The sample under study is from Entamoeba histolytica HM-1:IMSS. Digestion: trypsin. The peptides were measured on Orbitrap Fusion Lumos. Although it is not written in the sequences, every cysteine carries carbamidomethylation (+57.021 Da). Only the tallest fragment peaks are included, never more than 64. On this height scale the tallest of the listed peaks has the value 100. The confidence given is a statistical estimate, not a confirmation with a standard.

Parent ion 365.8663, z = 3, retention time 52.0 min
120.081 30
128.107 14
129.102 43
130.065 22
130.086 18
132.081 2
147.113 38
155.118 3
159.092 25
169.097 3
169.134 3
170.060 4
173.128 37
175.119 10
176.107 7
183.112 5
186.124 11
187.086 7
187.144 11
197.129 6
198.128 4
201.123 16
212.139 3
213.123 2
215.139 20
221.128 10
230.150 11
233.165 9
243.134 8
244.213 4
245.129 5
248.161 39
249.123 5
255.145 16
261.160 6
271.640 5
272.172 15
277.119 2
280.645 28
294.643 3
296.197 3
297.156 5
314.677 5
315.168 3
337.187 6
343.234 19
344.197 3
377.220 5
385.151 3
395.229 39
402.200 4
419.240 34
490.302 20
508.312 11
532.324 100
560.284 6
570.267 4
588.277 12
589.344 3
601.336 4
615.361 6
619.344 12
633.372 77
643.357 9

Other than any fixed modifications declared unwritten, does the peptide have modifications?
The answer is no.

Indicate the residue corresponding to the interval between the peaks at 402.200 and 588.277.
The spacing comes out at 186.077. That corresponds to tryptophan (W), residue mass 186.079.

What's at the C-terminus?
It is lysine (K).

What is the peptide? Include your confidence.
GKESWLFTK, near certain, 99%

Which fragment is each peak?
147.113 [y1] | 248.161 [y2] | 395.229 [y3] | 508.312 [y4] | 186.124 [b2] | 315.168 [b3] | 402.200 [b4] | 588.277 [b5] | 294.643 [b5(2+)] | 129.102 [y1-H2O] | 130.086 [y1-NH3] | 230.150 [y2-H2O] | 377.220 [y3-H2O] | 490.302 [y4-H2O] | 169.097 [b2-NH3] | 297.156 [b3-H2O] | 570.267 [b5-H2O] | 560.284 [a5] | 120.081 [imm F] | 159.092 [imm W]

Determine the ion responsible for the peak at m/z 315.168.
m/z 315.168 is identified as b3, representing the first 3 residues (GKE), charge 1+.

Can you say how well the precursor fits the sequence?
The error is +0.9 ppm, given a calculated m/z of 365.8660.